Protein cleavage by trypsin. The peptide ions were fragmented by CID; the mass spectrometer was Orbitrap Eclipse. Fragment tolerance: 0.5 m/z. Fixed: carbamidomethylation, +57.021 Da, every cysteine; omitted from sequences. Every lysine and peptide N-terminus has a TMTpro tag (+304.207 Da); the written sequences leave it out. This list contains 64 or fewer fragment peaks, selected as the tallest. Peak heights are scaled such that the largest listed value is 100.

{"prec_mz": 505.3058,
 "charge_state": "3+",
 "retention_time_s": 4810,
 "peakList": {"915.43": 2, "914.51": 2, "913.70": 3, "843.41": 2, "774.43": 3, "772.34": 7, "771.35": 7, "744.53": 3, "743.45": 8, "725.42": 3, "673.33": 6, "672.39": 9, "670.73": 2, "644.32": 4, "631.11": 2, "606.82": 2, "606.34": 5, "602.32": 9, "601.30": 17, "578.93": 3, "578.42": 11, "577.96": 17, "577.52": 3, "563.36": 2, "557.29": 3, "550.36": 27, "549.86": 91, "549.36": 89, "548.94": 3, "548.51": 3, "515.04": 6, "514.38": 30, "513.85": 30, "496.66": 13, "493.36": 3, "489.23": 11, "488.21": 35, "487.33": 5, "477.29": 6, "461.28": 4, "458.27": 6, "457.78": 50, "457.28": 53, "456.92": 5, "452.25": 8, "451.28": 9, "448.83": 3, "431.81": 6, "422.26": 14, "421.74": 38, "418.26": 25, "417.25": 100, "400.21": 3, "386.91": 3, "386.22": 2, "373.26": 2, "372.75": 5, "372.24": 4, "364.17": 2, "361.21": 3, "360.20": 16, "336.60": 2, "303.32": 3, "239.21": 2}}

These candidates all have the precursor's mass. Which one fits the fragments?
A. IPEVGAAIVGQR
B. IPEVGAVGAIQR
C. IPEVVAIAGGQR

C = IPEVVAIAGGQR.

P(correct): 99%
Interpreted peaks: 360.20 is y3+ | 361.21 is y3+ M+1 | 400.21 is y4-NH3+ | 417.25 is y4+ | 421.74 is b5++ | 457.28 is b6++ | 487.33 is a2+ | 488.21 is y5+ | 489.23 is y5+ M+1 | 513.85 is b7++ | 548.94 is y11++ | 577.96 is b9++ | 601.30 is y6+ | 602.32 is y6+ M+1 | 606.34 is b10++ | 644.32 is b3+ | 672.39 is y7+ | 725.42 is b4-H2O+ | 743.45 is b4+ | 744.53 is b4+ M+1 | 771.35 is y8+